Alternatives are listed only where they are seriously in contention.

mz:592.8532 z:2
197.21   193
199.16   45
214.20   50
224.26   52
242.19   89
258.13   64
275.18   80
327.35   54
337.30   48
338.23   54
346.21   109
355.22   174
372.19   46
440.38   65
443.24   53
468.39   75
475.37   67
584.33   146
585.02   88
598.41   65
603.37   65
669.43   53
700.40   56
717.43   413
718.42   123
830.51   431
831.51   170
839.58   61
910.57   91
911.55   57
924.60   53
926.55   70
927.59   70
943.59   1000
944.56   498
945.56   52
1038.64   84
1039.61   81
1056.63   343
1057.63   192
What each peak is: 275.18 y2; 346.21 y3; 475.37 y4; 603.37 y5; 717.43 y6; 830.51 y7; 943.59 y8; 1056.63 y9; 242.19 b2; 355.22 b3; 468.39 b4; 839.58 b7; 910.57 b8; 1038.64 b9; 258.13 y2-NH3; 700.40 y6-NH3; 926.55 y8-NH3; 224.26 b2-H2O; 337.30 b3-H2O; 338.23 b3-NH3; 214.20 a2; 327.35 a3; 440.38 a4; 718.42 y6 M+1; 831.51 y7 M+1; 911.55 b8 M+1; 944.56 y8 M+1; 1057.63 y9 M+1
Best match: KILINQEAQK
Assignment confidence: 0.99
Alternatives: none close
Formula: C52H93N15O16
Monoisotopic mass: 1183.6925 Da
Error: -0.5 ppm
Bonds covered: 9 of 9
Neutral mass: 1183.692 Da
Order not fixed by the main ion series: none

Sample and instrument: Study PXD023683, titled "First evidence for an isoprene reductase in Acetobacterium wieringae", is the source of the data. Sample conditions: organism: enrichment culture (Acetobacterium wieringae and Comamonas sp.); material: cells; medium: H2/bicarbonate minimal medium; treatment: no isoprene; time: 10 days. Protein cleavage by trypsin. Fragmentation: HCD; instrument: Orbitrap Fusion Lumos. The fragment scans are low resolution (about ±0.5 m/z).